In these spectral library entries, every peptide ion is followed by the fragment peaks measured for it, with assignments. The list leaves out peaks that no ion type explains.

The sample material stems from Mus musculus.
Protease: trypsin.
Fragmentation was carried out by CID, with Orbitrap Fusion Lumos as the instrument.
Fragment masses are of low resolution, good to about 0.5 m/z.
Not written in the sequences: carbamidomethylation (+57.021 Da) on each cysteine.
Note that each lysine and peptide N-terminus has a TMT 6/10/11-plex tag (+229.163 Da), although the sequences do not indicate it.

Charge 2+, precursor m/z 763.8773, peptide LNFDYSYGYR
1. 315.25:3.61 "a1"
2. 343.22:7.76 "b1"
3. 378.16:3.55 "y3-NH3"
4. 395.00:3.41 "y3"
5. 457.32:7.43 "b2"
6. 541.28:4.95 "y4-NH3"
7. 576.38:4.31 "a3"
8. 604.36:8.36 "b3"
9. 628.11:3.79 "y5-NH3"
10. 645.15:4.30 "y5"
11. 719.27:97.61 "b4"
12. 720.23:7.20 "b4 isotope"
13. 755.09:54.59 "precursor-H2O^2+"
14. 790.24:3.28 "y6-H2O"
15. 808.22:100.00 "y6"
16. 809.22:10.91 "y6 isotope"
17. 882.32:7.98 "b5"
18. 906.28:3.81 "y7-NH3"
19. 923.22:7.90 "y7"
20. 951.33:5.59 "b6-H2O"
21. 969.30:13.24 "b6"
22. 1070.37:9.82 "y8"
23. 1114.44:3.34 "b7-H2O"
24. 1132.53:5.92 "b7"
25. 1167.36:3.85 "y9-NH3"
26. 1184.41:21.53 "y9"
27. 1185.29:3.84 "y9 isotope"
28. 1189.68:12.65 "b8"
29. 1352.59:13.54 "b9"
30. 1353.57:4.07 "b9 isotope"
ID confidence: near certain

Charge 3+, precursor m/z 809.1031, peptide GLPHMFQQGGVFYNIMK
1. 376.22:27.92 "y1"
2. 507.28:42.56 "y2"
3. 584.90:24.97 "b8^2+"
4. 634.21:15.94 "b4"
5. 691.41:100.00 "b11^2+"
6. 734.32:31.43 "y4"
7. 764.82:49.15 "b12^2+"
8. 897.39:38.88 "y5"
9. 903.57:53.23 "b14^2+"
10. 912.43:11.20 "b6"
11. 960.04:59.52 "b15^2+"
12. 1044.59:41.81 "y6"
13. 1143.51:10.77 "y7"
14. 1257.70:12.70 "y9"
ID confidence: near certain